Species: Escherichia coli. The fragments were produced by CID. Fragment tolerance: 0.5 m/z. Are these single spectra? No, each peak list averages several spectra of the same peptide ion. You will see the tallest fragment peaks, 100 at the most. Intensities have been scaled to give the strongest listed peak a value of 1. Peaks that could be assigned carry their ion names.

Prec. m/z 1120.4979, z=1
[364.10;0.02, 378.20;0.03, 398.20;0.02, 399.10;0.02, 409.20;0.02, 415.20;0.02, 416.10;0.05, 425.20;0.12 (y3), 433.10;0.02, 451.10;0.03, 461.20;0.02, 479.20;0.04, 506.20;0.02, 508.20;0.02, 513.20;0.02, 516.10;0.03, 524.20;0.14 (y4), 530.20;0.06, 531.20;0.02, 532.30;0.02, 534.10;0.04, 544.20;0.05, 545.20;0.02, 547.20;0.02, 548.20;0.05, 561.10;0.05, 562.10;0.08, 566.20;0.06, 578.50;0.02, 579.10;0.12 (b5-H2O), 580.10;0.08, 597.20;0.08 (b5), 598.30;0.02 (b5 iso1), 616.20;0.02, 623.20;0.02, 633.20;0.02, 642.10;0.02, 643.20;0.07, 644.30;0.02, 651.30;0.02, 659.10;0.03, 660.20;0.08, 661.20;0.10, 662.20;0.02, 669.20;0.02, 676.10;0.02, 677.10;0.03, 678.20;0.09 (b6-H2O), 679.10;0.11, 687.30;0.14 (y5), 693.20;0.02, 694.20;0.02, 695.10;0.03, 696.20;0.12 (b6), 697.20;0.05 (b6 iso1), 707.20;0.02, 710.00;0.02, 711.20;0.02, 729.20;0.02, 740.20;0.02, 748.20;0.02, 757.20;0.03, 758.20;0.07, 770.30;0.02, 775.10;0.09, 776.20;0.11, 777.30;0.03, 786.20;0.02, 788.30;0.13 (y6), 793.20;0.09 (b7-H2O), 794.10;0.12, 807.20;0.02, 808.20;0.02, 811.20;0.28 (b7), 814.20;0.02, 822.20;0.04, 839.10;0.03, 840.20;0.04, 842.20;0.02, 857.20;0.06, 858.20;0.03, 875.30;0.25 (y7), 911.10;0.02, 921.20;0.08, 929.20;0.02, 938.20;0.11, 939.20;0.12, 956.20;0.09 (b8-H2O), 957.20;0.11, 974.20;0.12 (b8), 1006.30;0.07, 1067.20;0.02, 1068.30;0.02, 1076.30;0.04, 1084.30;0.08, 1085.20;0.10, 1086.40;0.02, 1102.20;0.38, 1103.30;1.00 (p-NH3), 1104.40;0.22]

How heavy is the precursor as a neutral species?
1119.491 Da, where the mass equals 1 times (m/z − 1.00728).

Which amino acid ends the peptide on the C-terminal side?
K = lysine.

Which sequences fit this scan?
NMSTYVDYK, firm, 99%

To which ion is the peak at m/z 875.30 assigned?
mz=875.30; ion=y7; description=the last 7 residues (STYVDYK), charge 1+

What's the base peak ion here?
Assignment for m/z 1103.30: p-NH3, i.e. the whole peptide after loss of ammonia.